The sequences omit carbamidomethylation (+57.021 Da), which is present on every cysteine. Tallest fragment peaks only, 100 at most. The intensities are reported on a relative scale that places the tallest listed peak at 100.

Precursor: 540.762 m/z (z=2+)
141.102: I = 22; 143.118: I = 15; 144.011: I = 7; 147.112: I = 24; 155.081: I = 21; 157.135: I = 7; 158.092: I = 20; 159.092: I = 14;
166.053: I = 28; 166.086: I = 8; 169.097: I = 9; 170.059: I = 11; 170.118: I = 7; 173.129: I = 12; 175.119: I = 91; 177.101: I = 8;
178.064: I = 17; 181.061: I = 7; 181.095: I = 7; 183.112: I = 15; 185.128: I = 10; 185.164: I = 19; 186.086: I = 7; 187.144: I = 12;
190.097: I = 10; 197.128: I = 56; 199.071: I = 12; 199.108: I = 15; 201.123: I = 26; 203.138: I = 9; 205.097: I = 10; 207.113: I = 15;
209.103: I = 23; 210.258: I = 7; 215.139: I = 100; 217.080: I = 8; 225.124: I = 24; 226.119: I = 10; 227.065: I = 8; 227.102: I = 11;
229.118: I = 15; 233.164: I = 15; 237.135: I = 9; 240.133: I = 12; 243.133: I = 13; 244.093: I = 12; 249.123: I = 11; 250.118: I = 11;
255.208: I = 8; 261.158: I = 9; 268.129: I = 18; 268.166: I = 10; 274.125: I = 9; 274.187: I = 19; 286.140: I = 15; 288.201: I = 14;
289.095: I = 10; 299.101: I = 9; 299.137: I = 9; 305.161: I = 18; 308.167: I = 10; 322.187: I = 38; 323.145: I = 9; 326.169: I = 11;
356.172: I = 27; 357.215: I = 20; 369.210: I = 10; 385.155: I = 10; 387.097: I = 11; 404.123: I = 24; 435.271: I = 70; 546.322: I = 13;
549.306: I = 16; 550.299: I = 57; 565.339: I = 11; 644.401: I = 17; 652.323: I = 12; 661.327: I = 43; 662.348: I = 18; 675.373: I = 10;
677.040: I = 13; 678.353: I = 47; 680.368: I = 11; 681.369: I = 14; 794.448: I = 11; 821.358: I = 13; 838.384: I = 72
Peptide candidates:
1. ELCQDLFR	0.99
PTMs: only the fixed ones | Chemical formula: C46H73N13O15S | Theoretical neutral mass: 1079.5070 Da | Protein match: Heat shock 70 kDa protein (MMYC01_202034, A0A175WDC7) | Position in protein: 292-299 | Taxon: Madurella mycetomatis | Neutral mass: 1079.509 Da | Residues the ladder does not order: E1-L2
Marked peaks: 158.092 is y1-NH3 | 175.119 is y1 | 215.139 is a2 | 225.124 is b2-H2O | 243.133 is b2 | 305.161 is y2-NH3 | 322.187 is y2 | 385.155 is b3-H2O | 404.123 is int(CQD) | 435.271 is y3 | 550.299 is y4 | 661.327 is y5-NH3 | 678.353 is y5 | 821.358 is y6-NH3 | 838.384 is y6

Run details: The sample originates from Madurella mycetomatis. Sample details: strain: MM55; material: mycelia; treatment: iron limitation; time: 7 days; medium: iron-deplete yeast nitrogen base with glucose and glutamine, pH 6.5; extract: SDS lysate, FASP tryptic digest. Peptides were generated by digestion with trypsin. The mass spectrometer used was Q Exactive, with HCD as the fragmentation method.